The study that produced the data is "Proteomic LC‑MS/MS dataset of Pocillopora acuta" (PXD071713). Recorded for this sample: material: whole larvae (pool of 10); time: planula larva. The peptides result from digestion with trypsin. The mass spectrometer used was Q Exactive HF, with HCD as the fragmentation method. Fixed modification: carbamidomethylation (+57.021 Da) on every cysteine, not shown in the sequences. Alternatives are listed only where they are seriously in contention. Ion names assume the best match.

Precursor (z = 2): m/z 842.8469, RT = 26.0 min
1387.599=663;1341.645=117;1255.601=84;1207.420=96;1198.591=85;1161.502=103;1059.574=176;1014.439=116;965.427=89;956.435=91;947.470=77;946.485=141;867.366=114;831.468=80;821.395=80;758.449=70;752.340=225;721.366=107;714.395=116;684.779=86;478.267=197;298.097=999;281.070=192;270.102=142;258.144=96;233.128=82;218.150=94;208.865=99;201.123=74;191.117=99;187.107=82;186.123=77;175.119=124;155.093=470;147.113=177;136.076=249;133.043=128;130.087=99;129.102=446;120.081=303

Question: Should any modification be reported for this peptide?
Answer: No, none.

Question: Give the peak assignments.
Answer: 147.113 (y1+ +K); 218.150 (y2+ +A); 478.267 (y4+ +PY); 752.340 (y7+ +GGC); 867.366 (y8+ +D); 1014.439 (y9+ +F); 1161.502 (y10+ +F); 1387.599 (y12+ +PE); 298.097 (b2+ +HC); 1207.420 (b10+); 129.102 (y1-H2O+); 130.087 (y1-NH3+); 201.123 (y2-NH3+); 270.102 (a2+); 120.081 (imm F); 133.043 (imm C(cam)); 136.076 (imm Y)

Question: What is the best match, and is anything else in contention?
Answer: HCPEFFDGGCPYAK
Reliability: near certain, 99%

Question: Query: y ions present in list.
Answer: y1, y2, y4, y7, y8, y9, y10 and y12.

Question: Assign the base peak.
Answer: Peak m/z 298.097 -> b2+: the first 2 residues (HC), charge 1+.